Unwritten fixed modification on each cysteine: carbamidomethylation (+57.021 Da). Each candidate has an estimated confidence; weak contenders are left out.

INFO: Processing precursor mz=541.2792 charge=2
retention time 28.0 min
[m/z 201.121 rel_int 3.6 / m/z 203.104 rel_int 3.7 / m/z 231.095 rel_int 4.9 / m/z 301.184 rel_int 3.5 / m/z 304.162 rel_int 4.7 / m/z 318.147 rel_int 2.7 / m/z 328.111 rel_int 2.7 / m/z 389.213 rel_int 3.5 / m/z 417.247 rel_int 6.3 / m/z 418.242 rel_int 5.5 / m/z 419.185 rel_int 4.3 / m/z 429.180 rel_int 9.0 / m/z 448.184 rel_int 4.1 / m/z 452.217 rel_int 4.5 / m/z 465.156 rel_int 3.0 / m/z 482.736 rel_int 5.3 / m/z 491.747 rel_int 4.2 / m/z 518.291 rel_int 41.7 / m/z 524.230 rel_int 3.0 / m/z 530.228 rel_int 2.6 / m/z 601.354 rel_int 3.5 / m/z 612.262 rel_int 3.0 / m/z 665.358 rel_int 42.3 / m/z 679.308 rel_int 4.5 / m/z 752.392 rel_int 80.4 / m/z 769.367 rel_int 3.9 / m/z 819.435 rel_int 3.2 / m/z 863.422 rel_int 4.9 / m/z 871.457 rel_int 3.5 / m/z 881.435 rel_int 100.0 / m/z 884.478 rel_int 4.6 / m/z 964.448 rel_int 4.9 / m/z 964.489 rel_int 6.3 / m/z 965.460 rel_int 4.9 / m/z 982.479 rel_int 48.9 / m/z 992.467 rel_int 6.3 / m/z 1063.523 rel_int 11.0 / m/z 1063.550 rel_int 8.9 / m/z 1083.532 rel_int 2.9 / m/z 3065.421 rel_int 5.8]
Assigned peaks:
ion	m/z
y2	304.162
y3	417.247
y4	518.291
y5	665.358
y6	752.392
y7	881.435
y8	982.479
y8^2+	491.747
b2	201.121
y7-H2O	863.422
y8-H2O	964.489
y8-NH3	965.460
y8-H2O^2+	482.736
internal TE-CO	203.104
internal TE	231.095
Top hit: VTESFTIER
Estimated confidence: confident
Modified residues: none; Monoisotopic mass: 1080.5451 Da; Intensity explained: 76%; Bonds covered: 7 of 8; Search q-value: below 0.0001; Source protein: Anthranilate synthase component 1 (trpE, A0A0H3C9J6); Species: Caulobacter vibrioides

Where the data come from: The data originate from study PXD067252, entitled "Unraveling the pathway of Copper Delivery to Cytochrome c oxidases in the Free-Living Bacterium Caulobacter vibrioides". Material from Caulobacter vibrioides NA1000 was analysed. Recorded for this sample: strain: NA1000; material: whole cells. Enzyme: trypsin. Spectra from timsTOF Pro.